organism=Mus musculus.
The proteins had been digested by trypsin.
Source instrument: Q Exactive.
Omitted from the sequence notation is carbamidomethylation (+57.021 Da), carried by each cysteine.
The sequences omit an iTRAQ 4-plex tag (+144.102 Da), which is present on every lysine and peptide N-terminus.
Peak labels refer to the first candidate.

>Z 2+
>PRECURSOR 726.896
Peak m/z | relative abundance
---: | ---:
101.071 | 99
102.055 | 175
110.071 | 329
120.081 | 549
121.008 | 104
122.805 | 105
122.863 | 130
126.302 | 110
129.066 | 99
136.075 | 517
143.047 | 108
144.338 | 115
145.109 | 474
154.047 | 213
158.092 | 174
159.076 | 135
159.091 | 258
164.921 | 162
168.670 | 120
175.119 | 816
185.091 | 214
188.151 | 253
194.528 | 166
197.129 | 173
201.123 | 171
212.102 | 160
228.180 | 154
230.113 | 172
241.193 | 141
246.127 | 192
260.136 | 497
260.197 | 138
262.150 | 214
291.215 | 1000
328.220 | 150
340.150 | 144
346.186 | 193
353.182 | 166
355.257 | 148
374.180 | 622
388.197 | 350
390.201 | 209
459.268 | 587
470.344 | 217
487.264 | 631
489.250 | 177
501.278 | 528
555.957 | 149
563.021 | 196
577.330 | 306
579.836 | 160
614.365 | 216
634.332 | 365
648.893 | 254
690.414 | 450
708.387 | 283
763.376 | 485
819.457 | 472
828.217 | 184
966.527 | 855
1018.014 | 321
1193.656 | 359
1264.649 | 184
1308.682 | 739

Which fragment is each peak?
y1+ at 175.119, y2+ at 262.150, y5+ at 577.330, y6+ at 690.414, y7+ at 819.457, y8+ at 966.527, y10+ at 1193.656, b1+ at 260.136, b2+ at 374.180, b3+ at 487.264, b4+ at 634.332, b5+ at 763.376, y1-NH3+ at 158.092, a2+ at 346.186, a3+ at 459.268, internal LFE at 390.201, immonium E at 102.055, immonium F at 120.081, tag ion at 145.109

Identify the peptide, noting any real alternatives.
1. DNLFEIITTSR (99%)

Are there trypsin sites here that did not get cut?
None present.